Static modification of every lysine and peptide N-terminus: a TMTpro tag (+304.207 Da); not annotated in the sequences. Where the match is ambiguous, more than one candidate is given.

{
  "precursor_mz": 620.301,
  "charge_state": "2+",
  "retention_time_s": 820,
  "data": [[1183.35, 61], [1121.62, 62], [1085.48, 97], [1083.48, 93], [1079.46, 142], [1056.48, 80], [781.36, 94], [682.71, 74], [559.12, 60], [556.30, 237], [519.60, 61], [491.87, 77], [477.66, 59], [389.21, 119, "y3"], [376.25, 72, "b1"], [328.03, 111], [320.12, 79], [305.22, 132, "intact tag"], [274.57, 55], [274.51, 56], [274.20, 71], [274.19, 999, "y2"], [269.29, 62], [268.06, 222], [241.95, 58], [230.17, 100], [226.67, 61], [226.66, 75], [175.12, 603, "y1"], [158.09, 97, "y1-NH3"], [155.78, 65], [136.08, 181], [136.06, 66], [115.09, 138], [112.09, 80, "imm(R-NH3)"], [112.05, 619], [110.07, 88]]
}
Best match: ACQEDDVR
Assignment confidence: 95%
PTMs: only the fixed ones
Formula: C43[13C]7H83N13[15N]2O19S
Theoretical neutral mass: 1238.5886 Da
Share of listed intensity explained: 39%
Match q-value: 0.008
Protein match: Integrator complex subunit 3 (INTS3, Q68E01)
Organism: Homo sapiens
Observed mass: 1238.587 Da
Order not shown by the fragments: C2-D5

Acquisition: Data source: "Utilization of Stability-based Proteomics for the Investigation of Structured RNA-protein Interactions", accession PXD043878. Source organism: Homo sapiens. The sample: strain: LNCaP; material: nuclear lysate. The sample was digested using trypsin. Run on Orbitrap Exploris 480, fragmented with HCD.